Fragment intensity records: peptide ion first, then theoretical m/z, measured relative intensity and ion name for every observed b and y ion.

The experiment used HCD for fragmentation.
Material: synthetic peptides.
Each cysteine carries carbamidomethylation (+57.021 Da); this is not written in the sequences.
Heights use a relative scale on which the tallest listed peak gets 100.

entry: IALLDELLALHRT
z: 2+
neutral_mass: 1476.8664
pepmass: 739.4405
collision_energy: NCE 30
# Ion m/z	rel_int %	label
120.066	2	y1
185.128	86	b2
276.167	23	y2
298.213	78	b3
411.297	9	b4
413.226	44	y3
476.782	3	y8++
526.310	47	y4
534.296	6	y9++
590.838	26	y10++
597.347	69	y5
647.380	32	y11++
655.366	26	b6
679.911	11	b12++
682.898	23	y12++
710.431	66	y6
768.450	18	b7
823.515	40	y7
881.534	5	b8
952.557	42	y8
952.571	42	b9
1067.584	100	y9
1180.668	57	y10
1293.753	17	y11
1364.790	6	y12

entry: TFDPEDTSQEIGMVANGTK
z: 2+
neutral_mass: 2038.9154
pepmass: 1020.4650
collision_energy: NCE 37
# Ion m/z	rel_int %	label
147.113	22	y1
248.160	12	y2
249.123	28	b2
305.182	45	y3
364.150	33	b3
419.225	74	y4
490.262	97	y5
589.330	47	y6
720.371	16	y7
777.392	100	y8
806.320	4	b7
890.476	36	y9
1019.519	26	y10
1147.578	12	y11
1234.610	14	y12
1335.657	9	y13
1450.684	7	y14
1676.780	5	y16

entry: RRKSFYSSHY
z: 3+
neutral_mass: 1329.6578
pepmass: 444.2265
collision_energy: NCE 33
# Ion m/z	rel_int %	label
157.108	3	b2++
182.081	36	y1
221.156	3	b3++
319.140	27	y2
338.206	4	b5++
419.738	10	b6++
463.254	29	b7++
493.204	8	y4
506.770	100	b8++
575.299	37	b9++
656.267	6	y5
1012.532	4	b8

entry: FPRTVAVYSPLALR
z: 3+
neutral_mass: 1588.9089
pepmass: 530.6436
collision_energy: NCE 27
# Ion m/z	rel_int %	label
175.119	3	y1
201.118	1	b3++
236.666	1	y4++
251.642	1	b4++
285.192	61	y5++
288.203	2	y2
301.176	1	b5++
328.708	17	y6++
336.695	7	b6++
359.240	12	y3
386.229	6	b7++
401.230	6	b3
410.240	2	y7++
467.761	4	b8++
472.324	15	y4
502.277	3	b4
511.277	5	b9++
559.803	1	b10++
569.377	100	y5
601.346	5	b5
616.345	1	b11++
656.409	52	y6
672.383	42	b6
721.928	2	y13++
771.451	60	b7
819.472	30	y7
918.541	2	y8
934.515	17	b8
989.578	1	y9
1021.547	10	b9

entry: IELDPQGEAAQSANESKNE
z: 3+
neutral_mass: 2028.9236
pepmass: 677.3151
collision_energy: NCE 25
# Ion m/z	rel_int %	label
148.060	15	y1
243.134	100	b2
471.245	60	b4
477.230	76	y4
503.725	15	y9++
539.244	11	y10++
696.356	34	b6
720.316	50	y6
780.350	47	y15++
791.353	16	y7
878.385	50	y8
882.420	32	b8
953.457	36	b9
1006.444	17	y9
1024.495	19	b10

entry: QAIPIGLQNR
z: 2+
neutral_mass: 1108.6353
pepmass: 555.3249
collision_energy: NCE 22
# Ion m/z	rel_int %	label
175.119	1	y1
200.103	17	b2
289.162	1	y2
313.187	51	b3
399.235	52	y7++
410.240	1	b4
417.220	4	y3
455.777	8	y8++
523.324	1	b5
530.305	2	y4
580.345	1	b6
587.326	14	y5
693.429	1	b7
700.410	2	y6
797.463	100	y7
910.547	7	y8
981.584	1	y9

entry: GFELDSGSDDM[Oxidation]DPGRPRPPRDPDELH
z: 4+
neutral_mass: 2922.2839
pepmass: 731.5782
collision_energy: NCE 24
# Ion m/z	rel_int %	label
156.077	4	y1
205.097	42	b2
334.140	40	b3
398.203	2	y3
447.224	10	b4
546.953	9	y14+++
562.251	9	b5
585.296	2	y15+++
610.283	10	y5
634.308	3	y16+++
649.283	4	b6
649.283	4	b18+++
672.650	3	y17+++
710.992	5	y18+++
740.003	12	y19+++
759.010	36	y20+++
788.021	72	y21+++
819.927	28	y14++
826.363	100	y22+++
864.058	74	y23+++
881.411	3	y7
885.717	3	b24+++
907.072	43	y24+++
950.958	3	y16++
1285.453	2	b12

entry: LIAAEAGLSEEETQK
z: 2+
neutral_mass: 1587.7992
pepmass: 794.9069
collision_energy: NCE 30
# Ion m/z	rel_int %	label
147.113	15	y1
227.175	100	b2
275.171	9	y2
298.213	70	b3
369.250	18	b4
376.219	32	y3
498.292	13	b5
505.262	23	y4
569.329	5	b6
626.351	10	b7
634.304	19	y5
763.347	21	y6
850.379	77	y7
963.463	34	y8
1020.484	95	y9
1091.521	80	y10
1220.564	41	y11
1291.601	36	y12
1362.638	66	y13

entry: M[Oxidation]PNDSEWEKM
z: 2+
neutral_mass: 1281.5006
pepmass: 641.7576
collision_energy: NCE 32
# Ion m/z	rel_int %	label
150.058	21	y1
245.095	13	b2
278.153	100	y2
407.196	25	y3
568.240	43	y9++
593.275	32	y4
690.240	20	b6
809.350	21	y6
876.319	10	b7
924.377	26	y7
1005.362	15	b8
1038.420	32	y8
1135.472	30	y9

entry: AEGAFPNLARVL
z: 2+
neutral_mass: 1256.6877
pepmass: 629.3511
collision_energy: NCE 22
# Ion m/z	rel_int %	label
132.102	1	y1
201.087	11	b2
231.170	3	y2
258.108	10	b3
329.146	22	b4
387.271	4	y3
391.748	10	y7++
458.309	8	y4
465.282	15	y8++
476.214	38	b5
500.801	1	y9++
514.270	7	b10++
529.311	8	y10++
563.804	13	b11++
571.393	2	y5
573.267	1	b6
593.833	3	y11++
685.436	3	y6
687.310	1	b7
782.488	100	y7
800.394	3	b8
871.431	2	b9
929.557	23	y8
1000.594	2	y9
1027.532	2	b10
1057.615	11	y10
1126.600	1	b11

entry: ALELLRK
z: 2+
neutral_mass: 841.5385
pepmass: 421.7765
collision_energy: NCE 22
# Ion m/z	rel_int %	label
147.113	8	y1
185.128	57	b2
265.195	1	y4++
303.214	6	y2
314.171	18	b3
329.716	33	y5++
348.724	3	b6++
386.258	41	y6++
416.298	23	y3
427.255	5	b4
529.382	37	y4
540.339	1	b5
658.425	100	y5
696.440	8	b6
771.509	2	y6